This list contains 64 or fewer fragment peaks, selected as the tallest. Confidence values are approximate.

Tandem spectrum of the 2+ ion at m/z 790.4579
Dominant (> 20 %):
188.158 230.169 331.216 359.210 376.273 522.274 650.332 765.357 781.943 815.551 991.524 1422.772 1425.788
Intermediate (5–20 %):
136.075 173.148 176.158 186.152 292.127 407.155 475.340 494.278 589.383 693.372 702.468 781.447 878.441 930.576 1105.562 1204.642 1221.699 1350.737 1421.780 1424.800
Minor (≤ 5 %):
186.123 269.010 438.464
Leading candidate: [TMT6plex]-EYQDLLNVK[TMT6plex]
Confidence: very strong
Other possibilities: none
Error: -0.7 ppm; Explained intensity: 80%; Bonds covered: 8 of 8; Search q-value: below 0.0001; Neutral mass: 1578.901 Da; Residues the ladder does not order: none
Assignments: imm. Y = 136.075 | tag ion = 230.169 | int(YQ) = 292.127 | a1 = 331.216 | b1 = 359.210 | y1 = 376.273 | int(YQD) = 407.155 | y2 = 475.340 | a2 = 494.278 | b2 = 522.274 | y3 = 589.383 | b3 = 650.332 | y4 = 702.468 | b4 = 765.357 | p-H2O^2 = 781.447 | p-NH3^2 = 781.943 | y5 = 815.551 | b5 = 878.441 | y6 = 930.576 | b6 = 991.524 | b7 = 1105.562 | b8 = 1204.642 | y8 = 1221.699

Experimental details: The study's record names Mus musculus and Rattus norvegicus. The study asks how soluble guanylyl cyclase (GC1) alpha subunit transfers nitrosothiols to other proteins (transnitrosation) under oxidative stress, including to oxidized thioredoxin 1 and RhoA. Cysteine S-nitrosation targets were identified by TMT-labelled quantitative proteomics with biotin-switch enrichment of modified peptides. Digestion: trypsin. MS instrument: Q Exactive HF.